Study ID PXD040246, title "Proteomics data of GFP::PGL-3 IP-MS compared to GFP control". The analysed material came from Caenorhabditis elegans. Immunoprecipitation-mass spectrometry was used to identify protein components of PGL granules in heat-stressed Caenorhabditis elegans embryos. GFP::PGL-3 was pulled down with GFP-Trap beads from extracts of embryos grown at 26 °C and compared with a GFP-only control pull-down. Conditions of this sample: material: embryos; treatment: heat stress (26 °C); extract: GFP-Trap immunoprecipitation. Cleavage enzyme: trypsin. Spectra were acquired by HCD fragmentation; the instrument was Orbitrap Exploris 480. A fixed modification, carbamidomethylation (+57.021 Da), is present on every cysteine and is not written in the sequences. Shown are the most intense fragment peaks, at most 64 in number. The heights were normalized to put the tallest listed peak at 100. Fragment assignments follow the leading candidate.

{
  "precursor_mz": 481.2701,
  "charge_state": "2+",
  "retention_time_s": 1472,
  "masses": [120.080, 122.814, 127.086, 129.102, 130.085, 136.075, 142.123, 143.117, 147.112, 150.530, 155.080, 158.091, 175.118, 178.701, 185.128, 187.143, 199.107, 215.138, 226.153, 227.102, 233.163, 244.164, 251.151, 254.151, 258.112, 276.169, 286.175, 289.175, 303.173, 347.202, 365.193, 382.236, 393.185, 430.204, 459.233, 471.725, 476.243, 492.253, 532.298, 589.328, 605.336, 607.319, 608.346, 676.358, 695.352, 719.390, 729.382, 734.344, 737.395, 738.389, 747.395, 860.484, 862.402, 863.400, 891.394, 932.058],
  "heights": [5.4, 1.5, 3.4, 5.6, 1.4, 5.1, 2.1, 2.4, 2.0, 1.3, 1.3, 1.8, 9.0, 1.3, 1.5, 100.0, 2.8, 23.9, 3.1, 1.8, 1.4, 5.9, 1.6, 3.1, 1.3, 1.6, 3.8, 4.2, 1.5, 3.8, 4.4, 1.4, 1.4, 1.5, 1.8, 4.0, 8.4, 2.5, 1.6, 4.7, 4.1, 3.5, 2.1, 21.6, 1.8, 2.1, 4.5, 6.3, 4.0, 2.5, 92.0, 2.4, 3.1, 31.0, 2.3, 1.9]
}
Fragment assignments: 175.118 y1; 347.202 y3; 476.243 y4; 589.328 y5; 676.358 y6; 747.395 y7; 860.484 y8; 215.138 b2; 286.175 b3; 158.091 y1-NH3; 729.382 y7-H2O; 365.193 y7-H2O²⁺; 187.143 a2; 185.128 internal IA
Candidate: TIASLEATR
Probability: 0.99
PTMs: none
Elemental formula: C40H72N12O15
Calculated mass: 960.5240 Da
Intensity explained: 67%
Protein match: Structural maintenance of chromosomes protein 1 (him-1, O01789)
Residues: 260-268
Neutral mass: 960.526 Da